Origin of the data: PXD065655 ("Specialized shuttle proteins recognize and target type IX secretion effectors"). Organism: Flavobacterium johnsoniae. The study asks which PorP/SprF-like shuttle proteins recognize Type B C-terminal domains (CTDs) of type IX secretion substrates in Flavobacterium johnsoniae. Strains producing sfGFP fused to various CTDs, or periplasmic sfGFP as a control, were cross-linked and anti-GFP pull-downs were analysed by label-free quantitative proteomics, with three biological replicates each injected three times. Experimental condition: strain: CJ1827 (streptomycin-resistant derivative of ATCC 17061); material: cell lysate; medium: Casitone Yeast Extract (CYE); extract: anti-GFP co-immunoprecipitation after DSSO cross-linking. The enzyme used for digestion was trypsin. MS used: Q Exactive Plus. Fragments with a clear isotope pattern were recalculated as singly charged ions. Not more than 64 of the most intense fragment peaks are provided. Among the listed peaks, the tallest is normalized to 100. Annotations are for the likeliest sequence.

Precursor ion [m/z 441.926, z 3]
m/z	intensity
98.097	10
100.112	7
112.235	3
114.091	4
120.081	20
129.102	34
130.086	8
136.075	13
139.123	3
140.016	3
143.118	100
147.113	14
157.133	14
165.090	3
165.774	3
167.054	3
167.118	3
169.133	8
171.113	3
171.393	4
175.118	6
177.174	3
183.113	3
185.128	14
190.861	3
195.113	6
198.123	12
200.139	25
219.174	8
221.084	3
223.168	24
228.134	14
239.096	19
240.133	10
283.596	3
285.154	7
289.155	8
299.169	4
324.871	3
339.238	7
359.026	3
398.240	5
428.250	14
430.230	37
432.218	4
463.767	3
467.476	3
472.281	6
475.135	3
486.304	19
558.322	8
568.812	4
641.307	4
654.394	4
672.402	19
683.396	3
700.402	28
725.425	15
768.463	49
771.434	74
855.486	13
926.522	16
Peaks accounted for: {"y1": 147.113, "y4": 430.230, "y5": 558.322, "y7": 768.463, "y8": 855.486, "y8(2+)": 428.250, "y9": 926.522, "y9(2+)": 463.767, "b1": 171.113, "b2": 285.154, "b3": 398.240, "y1-H2O": 129.102, "y1-NH3": 130.086, "y6-NH3": 654.394, "y11-NH3(2+)": 568.812, "a1": 143.118, "int(NLA)": 299.169, "int(PLK)": 339.238}
Likeliest peptide: (cam)-INLASPLKPGEK, probability 0.85
Mods: carbamidomethylation on the N-terminus; Calculated mass: 1322.7558 Da; Bond coverage: 8 of 11; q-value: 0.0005; Precursor neutral mass: 1322.756 Da